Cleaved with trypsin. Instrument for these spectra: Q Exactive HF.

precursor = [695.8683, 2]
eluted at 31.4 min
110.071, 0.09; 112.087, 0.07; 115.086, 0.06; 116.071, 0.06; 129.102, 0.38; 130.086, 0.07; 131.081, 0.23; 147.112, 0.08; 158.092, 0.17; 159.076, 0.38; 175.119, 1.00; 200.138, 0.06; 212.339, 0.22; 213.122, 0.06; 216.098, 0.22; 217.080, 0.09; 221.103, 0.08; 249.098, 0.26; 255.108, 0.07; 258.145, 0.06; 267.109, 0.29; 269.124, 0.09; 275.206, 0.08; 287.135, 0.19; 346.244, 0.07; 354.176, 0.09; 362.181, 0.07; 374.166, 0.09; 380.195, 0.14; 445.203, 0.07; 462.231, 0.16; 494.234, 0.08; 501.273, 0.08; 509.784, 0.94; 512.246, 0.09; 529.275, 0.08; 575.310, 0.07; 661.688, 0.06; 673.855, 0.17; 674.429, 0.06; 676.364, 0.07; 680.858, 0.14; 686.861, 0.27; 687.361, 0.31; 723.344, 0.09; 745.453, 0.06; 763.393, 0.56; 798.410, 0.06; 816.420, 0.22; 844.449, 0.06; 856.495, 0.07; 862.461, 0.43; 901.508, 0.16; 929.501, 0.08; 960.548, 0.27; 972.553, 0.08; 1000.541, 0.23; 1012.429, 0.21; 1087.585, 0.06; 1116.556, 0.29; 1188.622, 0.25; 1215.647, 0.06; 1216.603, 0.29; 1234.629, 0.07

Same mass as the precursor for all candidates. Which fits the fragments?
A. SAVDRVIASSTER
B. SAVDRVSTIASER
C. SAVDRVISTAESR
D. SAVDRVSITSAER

B, peptide SAVDRVSTIASER.

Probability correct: 99%
Labelled peaks: 112.09 -> imm(R-NH3), 131.08 -> a_2, 158.09 -> y_1-NH3, 159.08 -> b_2, 175.12 -> y_1, 217.08 -> int(SE), 258.15 -> b_3, 287.14 -> y_2-NH3, 374.17 -> y_3-NH3, 445.20 -> y_4-NH3, 462.23 -> y_4, 501.27 -> y_9-NH3²⁺, 509.78 -> y_9²⁺, 512.25 -> b_5-NH3, 529.28 -> b_5, 575.31 -> y_5, 676.36 -> y_6, 686.86 -> precursor-H2O²⁺, 687.36 -> precursor-NH3²⁺, 763.39 -> y_7, 798.41 -> b_8-H2O, 816.42 -> b_8, 844.45 -> y_8-H2O, 862.46 -> y_8, 901.51 -> a_9, 929.50 -> b_9, 1000.54 -> b_10, 1087.59 -> b_11, 1116.56 -> y_10-NH3, 1188.62 -> a_12, 1215.65 -> y_11-NH3, 1216.60 -> b_12
Another precursor seems to contribute: EHLNTGASSDISQATNIAKK (3+), giving 147.11 -> y_1, 267.11 -> b_2, 275.21 -> y_2, 346.24 -> y_3, 380.20 -> b_3, 494.23 -> b_4, 723.34 -> b_7, 745.45 -> y_7, 960.55 -> y_9, 1012.43 -> b_10